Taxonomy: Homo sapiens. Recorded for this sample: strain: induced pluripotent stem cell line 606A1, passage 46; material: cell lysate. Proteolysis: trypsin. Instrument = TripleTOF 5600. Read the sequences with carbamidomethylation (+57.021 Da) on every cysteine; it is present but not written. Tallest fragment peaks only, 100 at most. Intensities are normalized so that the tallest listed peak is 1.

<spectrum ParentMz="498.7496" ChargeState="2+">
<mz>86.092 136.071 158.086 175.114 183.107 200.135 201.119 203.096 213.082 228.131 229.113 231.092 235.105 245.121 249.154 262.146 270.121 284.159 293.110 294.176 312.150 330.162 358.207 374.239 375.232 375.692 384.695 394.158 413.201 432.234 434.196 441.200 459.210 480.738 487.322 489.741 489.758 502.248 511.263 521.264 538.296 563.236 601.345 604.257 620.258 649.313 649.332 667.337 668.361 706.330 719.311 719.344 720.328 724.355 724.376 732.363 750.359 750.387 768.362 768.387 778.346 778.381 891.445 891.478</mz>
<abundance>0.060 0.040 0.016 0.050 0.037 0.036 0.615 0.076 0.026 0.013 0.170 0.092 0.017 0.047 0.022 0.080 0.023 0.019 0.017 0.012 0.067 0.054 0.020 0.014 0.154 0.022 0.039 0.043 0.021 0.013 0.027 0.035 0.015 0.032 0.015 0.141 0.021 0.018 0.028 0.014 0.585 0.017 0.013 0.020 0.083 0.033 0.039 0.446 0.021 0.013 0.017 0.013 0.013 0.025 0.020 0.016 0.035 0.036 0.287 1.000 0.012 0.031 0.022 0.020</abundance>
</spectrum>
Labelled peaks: 262.146 (y2 +SR) | 375.232 (y3 +L) | 538.296 (y4 +Y) | 667.337 (y5 +E) | 768.387 (y6 +T) | 384.695 (y6^2+) | 229.113 (b2 +DL) | 330.162 (b3 +T) | 459.210 (b4 +E) | 245.121 (y2-NH3) | 358.207 (y3-NH3) | 521.264 (y4-NH3) | 649.332 (y5-H2O) | 750.387 (y6-H2O) | 375.692 (y6-H2O^2+) | 432.234 (y7-H2O^2+) | 312.150 (b3-H2O) | 441.200 (b4-H2O) | 604.257 (b5-H2O) | 201.119 (a2) | 489.741 (precursor-H2O^2+) | 293.110 (int(EY)) | 394.158 (int(TEY))
Likeliest peptide: DLTEYLSR
Certainty: 99%
PTMs: none
Chemical formula: C43H69N11O16
Theoretical neutral mass: 995.4924 Da
Share of listed intensity explained: 72%
Cleavages seen: 5 of 7
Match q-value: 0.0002
Source protein: Heterogeneous nuclear ribonucleoprotein D-like (HNRNPDL, O14979)
Position in protein: 163-170
Observed mass: 995.485 Da
Order not shown by the fragments: D1-L2, S7-R8